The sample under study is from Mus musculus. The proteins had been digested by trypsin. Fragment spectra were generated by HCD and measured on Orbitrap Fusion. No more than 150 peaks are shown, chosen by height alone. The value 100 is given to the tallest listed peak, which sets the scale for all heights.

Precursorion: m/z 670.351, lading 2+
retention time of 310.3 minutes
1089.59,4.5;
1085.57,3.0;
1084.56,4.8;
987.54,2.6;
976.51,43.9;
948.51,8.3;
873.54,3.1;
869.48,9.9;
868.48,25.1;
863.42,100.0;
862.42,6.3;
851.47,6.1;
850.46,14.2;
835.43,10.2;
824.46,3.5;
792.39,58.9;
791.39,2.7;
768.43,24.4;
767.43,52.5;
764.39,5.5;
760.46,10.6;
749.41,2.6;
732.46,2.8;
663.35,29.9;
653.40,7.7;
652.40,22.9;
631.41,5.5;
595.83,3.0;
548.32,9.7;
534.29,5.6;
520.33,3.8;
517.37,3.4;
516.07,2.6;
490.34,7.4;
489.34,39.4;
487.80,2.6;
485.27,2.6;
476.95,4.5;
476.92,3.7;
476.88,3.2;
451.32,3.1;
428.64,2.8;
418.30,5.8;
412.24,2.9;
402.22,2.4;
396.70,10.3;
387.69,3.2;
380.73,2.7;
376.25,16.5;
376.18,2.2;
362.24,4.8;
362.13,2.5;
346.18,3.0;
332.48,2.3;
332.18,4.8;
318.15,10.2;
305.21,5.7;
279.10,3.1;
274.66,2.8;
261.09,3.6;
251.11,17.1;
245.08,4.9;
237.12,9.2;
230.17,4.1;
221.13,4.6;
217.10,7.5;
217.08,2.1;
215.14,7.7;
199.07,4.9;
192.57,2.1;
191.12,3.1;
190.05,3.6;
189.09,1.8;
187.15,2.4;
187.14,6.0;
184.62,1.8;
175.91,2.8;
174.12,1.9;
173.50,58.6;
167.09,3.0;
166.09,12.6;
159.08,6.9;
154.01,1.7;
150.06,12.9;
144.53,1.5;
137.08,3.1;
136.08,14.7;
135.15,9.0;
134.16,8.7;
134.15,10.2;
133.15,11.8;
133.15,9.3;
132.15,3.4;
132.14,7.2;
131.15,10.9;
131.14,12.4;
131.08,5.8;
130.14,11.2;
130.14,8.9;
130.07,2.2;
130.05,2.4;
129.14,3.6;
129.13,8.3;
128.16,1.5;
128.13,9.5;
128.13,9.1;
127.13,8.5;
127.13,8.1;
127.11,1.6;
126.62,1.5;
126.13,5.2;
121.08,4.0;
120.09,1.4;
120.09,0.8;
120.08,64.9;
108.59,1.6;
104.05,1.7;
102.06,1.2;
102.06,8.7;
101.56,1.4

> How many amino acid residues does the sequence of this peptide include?
It contains 9 residues.

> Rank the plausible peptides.
[TMTpro]-GWDEALLTM (99%)

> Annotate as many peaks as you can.
102.06  imm(E)
104.05  imm(M)
126.13  reporter ion
127.13  reporter ion
127.13  reporter ion
128.13  reporter ion
128.13  reporter ion
129.13  reporter ion
129.14  reporter ion
130.14  reporter ion
130.14  reporter ion
131.14  reporter ion
131.15  reporter ion
132.14  reporter ion
132.15  reporter ion
133.15  reporter ion
133.15  reporter ion
134.15  reporter ion
134.16  reporter ion
135.15  reporter ion
150.06  y1
251.11  y2
305.21  cleaved tag
346.18  y3-H2O
362.24  b1
520.33  a2
548.32  b2
663.35  b3
764.39  a4
792.39  b4
835.43  a5
863.42  b5
948.51  a6
976.51  b6
1089.59  b7

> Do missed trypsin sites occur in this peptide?
It has none.

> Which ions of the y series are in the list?
y1 and y2.